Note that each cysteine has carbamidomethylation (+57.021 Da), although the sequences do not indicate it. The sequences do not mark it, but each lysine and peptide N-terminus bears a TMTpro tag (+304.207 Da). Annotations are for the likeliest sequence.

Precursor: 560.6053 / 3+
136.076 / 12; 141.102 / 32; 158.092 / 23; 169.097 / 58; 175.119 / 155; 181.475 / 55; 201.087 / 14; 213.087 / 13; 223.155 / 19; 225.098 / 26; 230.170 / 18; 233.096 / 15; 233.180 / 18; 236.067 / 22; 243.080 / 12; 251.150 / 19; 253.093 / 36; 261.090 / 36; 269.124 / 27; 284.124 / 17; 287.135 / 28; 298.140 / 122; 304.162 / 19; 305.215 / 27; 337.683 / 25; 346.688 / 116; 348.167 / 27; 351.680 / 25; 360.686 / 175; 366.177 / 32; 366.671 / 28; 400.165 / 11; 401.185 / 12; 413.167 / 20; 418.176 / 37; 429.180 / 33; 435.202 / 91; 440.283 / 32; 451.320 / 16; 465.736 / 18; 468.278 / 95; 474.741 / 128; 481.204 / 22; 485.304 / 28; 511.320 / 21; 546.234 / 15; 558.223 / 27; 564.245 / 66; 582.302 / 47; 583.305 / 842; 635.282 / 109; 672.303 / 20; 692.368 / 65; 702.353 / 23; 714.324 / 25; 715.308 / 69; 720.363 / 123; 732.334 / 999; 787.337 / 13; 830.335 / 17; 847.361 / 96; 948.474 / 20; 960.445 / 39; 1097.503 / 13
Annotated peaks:
732.334	y6
583.305	b2
360.686	b3++
175.119	y1
474.741	b5++
720.363	b3
298.140	internal PAE
635.282	y5
847.361	y7
468.278	b1
435.202	y3
715.308	y6-NH3
564.245	y4
692.368	a3
169.097	internal PA
960.445	y8
418.176	y3-NH3
253.093	internal DH
261.090	internal EM
429.180	internal PAEM
141.102	internal PA-CO
440.283	a1
366.177	internal DHL
287.135	y2-NH3
366.671	y6++
305.215	tag ion
558.223	internal PAEME
225.098	internal DH-CO
714.324	y6-H2O
351.680	b3-H2O++
702.353	b3-H2O
158.092	y1-NH3
481.204	internal DHLD
413.167	internal DPAE
948.474	b5
223.155	internal HL-CO
251.150	internal HL
304.162	y2
465.736	b5-H2O++
830.335	y7-NH3
284.124	internal DPA
546.234	y4-H2O
233.096	internal EM-CO
201.087	internal AE
213.087	internal DP
1097.503	y9
243.080	internal EM-H2O
136.076	immonium Y
ID: YDHLDPAEMER
Certainty: 99%
Modified residues: only the fixed ones | Chemical formula: C66[13C]7H111N17[15N]2O24S | Calculated monoisotopic mass: 1678.7946 Da | Mass error: -0.3 ppm | Cleavages seen: 10 of 10 | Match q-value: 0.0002 | From protein: Heat shock 70 kDa protein 4L (Hspa4l, P48722) | Residues the ladder does not order: none

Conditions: The study's record names Homo sapiens and Mus musculus. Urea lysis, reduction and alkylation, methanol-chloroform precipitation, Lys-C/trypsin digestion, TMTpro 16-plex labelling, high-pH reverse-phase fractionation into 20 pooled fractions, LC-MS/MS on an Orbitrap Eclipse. Recorded for this sample: run type: fraction series; material: hippocampus; tmt channels: wild type and Crbn knockout mice (4 each); fraction: 4. Proteins were subjected to digestion with trypsin. Run on Orbitrap Eclipse, fragmented with HCD.